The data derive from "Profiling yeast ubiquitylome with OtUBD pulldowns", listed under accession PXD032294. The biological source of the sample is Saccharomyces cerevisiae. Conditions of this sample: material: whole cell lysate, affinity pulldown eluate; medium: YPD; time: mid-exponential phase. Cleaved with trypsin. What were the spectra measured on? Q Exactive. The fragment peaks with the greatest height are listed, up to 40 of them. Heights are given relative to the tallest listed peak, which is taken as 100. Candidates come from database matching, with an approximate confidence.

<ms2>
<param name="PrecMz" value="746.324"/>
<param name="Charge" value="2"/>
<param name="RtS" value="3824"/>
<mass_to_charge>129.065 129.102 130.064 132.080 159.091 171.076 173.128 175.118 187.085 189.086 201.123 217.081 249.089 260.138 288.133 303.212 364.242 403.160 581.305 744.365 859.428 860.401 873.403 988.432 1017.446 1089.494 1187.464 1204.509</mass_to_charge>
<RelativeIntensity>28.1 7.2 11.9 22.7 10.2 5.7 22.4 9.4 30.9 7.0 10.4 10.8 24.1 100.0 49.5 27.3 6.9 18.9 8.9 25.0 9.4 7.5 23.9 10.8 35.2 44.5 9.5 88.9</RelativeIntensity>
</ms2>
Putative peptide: TWDTDEYYDRK
Estimated confidence: 99%
PTMs: none
Monoisotopic mass: 1490.6314 Da
Explained intensity: 65%
Backbone bonds with an ion: 7 of 10
Precursor neutral mass: 1490.633 Da
Peaks accounted for: 303.212 [y2]; 581.305 [y4]; 744.365 [y5]; 873.403 [y6]; 988.432 [y7]; 1089.494 [y8]; 1204.509 [y9]; 288.133 [b2]; 403.160 [b3]; 129.102 [y1-H2O]; 260.138 [a2]; 189.086 [int(DT-CO)]; 217.081 [int(DT)]; 159.091 [imm W]